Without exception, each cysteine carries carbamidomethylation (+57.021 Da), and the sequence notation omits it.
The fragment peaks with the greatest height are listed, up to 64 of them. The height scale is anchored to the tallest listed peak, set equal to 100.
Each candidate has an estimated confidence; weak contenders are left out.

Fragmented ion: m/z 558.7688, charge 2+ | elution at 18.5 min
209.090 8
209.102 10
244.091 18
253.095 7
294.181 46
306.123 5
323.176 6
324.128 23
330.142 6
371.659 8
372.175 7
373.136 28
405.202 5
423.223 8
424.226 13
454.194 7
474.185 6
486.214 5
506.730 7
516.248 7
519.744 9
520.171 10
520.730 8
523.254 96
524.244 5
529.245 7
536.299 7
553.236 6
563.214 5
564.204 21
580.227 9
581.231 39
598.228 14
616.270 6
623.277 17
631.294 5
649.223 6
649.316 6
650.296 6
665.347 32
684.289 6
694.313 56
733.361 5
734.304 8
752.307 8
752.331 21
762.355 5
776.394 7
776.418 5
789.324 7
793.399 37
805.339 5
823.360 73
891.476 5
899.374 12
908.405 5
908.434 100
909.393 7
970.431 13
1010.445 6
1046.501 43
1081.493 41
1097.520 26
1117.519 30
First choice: AHDQELEFK - 99%
Formula: C49H73N13O17
Monoisotopic mass: 1115.5247 Da
Precursor mass error: -1.5 ppm
Matched intensity: 60%
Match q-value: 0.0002
Species: Caulobacter vibrioides
Observed mass: 1115.523 Da
Peptide ends: one end was not made by the enzyme
Peak assignments: y(2) = 294.181; y(3) = 423.223; y(4) = 536.299; y(5) = 665.347; y(6) = 793.399; y(7) = 908.434; y(8)^2+ = 523.254; b(2) = 209.102; b(3) = 324.128; b(5) = 581.231; b(6) = 694.313; b(7) = 823.360; b(8) = 970.431; y(6)-NH3 = 776.394; b(3)-H2O = 306.123; b(5)-H2O = 563.214; b(5)-NH3 = 564.204; b(7)-H2O = 805.339; a(5) = 553.236; internal-DQ = 244.091; internal-ELE = 372.175; internal-DQE = 373.136; internal-DQEL = 486.214

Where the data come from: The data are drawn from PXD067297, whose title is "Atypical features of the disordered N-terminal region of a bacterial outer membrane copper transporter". The origin of the sample is Caulobacter vibrioides NA1000. Sample conditions: strain: NA1000; medium: PYE. The digest was prepared with trypsin. Which instrument? timsTOF Pro.